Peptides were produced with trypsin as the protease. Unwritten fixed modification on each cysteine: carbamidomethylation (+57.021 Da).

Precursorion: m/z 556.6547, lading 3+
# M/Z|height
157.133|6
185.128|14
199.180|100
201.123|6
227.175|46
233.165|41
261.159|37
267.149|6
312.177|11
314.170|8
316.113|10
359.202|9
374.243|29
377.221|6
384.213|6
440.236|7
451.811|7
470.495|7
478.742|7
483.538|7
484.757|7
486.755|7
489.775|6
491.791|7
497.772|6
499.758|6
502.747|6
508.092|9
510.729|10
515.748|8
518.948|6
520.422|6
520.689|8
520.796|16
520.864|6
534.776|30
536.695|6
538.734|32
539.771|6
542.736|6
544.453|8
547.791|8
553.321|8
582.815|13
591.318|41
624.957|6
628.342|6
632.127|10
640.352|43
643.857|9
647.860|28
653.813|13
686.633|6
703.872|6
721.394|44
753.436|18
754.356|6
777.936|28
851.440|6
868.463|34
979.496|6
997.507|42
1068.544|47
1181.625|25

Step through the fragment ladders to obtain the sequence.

Precursor m/z 556.6547, charge 3+, neutral mass 1666.942 Da.

y series, C-terminal residue first, counted from water plus a proton (19.018):
y2 312.177: +293.159 = a mass that would fit H + R
y3 440.236: +128.059 = Q
y4 553.321: +113.085 = L/I
y5 640.352: +87.031 = S
y6 753.436: +113.084 = L/I
y7 868.463: +115.027 = D
y8 997.507: +129.044 = E
y9 1068.544: +71.037 = A
y10 1181.625: +113.081 = L/I
Interval from the last y ion to the full peptide (MH+): 486.32 = a gap of unknown composition

b ions read from the N-terminal end; the starting point is a proton (1.007):
b2 227.175: +226.168 = maybe L/I + L/I
b3 374.243: +147.068 = F

The complement of y 1181.625 lies 113.09 from b 374.243: L/I

Partial sequence: (226.168 Da)FLLAEDLSLQ(293.159 Da). Leu and Ile weigh the same, so both are written L.

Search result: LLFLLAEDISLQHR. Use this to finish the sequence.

226.168: LL, 226.168 by calculation
293.159: HR, 293.160 by calculation
Total: 1666.941 Da calculated, 1666.942 Da from the precursor.

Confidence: 0.99
Fragment assignments: internal LA-CO at 157.133; internal LA at 185.128; a2 at 199.180; internal IS at 201.123; b2 at 227.175; internal LF-CO at 233.165; internal LF at 261.159; y2 at 312.177; internal LAE at 314.170; internal AED at 316.113; b3 at 374.243; y6++ at 377.221; y3 at 440.236; y9++ at 534.776; y4 at 553.321; y10++ at 591.318; y5 at 640.352; y11++ at 647.860; y12++ at 721.394; y6 at 753.436; y13++ at 777.936; y7-NH3 at 851.440; y7 at 868.463; y8-H2O at 979.496; y8 at 997.507; y9 at 1068.544; y10 at 1181.625